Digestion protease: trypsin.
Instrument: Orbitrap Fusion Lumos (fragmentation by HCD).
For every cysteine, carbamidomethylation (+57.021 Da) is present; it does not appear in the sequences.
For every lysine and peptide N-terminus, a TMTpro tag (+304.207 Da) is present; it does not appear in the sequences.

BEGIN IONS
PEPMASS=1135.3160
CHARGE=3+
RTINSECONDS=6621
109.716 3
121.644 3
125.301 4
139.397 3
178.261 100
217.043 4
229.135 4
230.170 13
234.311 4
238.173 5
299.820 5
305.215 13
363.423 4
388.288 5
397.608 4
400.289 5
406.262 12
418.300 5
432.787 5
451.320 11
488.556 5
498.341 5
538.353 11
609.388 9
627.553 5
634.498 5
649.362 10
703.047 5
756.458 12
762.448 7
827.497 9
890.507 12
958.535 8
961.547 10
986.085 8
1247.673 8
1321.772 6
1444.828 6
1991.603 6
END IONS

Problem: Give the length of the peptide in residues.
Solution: 23 residues in total.

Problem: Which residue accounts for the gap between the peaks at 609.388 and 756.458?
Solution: The distance between the peaks is 147.070, which fits the residue mass of phenylalanine (F), 147.068.

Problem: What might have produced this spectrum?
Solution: {"TWGLQATNAVSPLKEQIMAFASK": "99%"}

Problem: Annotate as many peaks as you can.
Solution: 305.215 -> tag ion; 890.507 -> b5; 406.262 -> b1; 756.458 -> y4; 538.353 -> y2; 451.320 -> y1; 961.547 -> b6; 649.362 -> b3; 609.388 -> y3; 827.497 -> y5; 958.535 -> y6; 1247.673 -> b9; 986.085 -> y12++; 762.448 -> b4